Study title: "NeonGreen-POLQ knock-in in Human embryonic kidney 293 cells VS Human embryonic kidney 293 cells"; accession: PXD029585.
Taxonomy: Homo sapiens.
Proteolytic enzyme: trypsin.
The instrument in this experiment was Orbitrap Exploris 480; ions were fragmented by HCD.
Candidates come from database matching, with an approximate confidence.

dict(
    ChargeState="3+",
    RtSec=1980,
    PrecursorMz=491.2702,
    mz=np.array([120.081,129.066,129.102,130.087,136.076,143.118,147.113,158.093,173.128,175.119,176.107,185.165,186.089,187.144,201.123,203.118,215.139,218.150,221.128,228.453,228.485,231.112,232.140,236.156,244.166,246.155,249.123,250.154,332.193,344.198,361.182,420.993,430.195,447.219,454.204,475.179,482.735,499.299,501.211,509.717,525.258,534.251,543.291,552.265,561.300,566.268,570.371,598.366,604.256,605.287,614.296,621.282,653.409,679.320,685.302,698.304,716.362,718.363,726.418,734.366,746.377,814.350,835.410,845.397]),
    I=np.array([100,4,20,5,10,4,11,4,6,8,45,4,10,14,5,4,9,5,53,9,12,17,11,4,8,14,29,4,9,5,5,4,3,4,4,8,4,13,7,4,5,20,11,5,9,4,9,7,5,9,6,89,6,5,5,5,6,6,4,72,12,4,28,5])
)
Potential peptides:
* TRLQVQGQSIDAR (0.90)
Monoisotopic mass: 1470.7903 Da
Precursor mass error: -1.0 ppm
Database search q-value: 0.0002
Protein: Brain mitochondrial carrier protein 1 (SLC25A14, O95258)
Residues: 66-78
Peaks accounted for:
y1-NH3	158.093
y1	175.119
y2	246.155
b4^2	250.154
y3	361.182
b4	499.299
y5-H2O	543.291
y5	561.300
a5	570.371
b5	598.366
b6	726.418
y7	746.377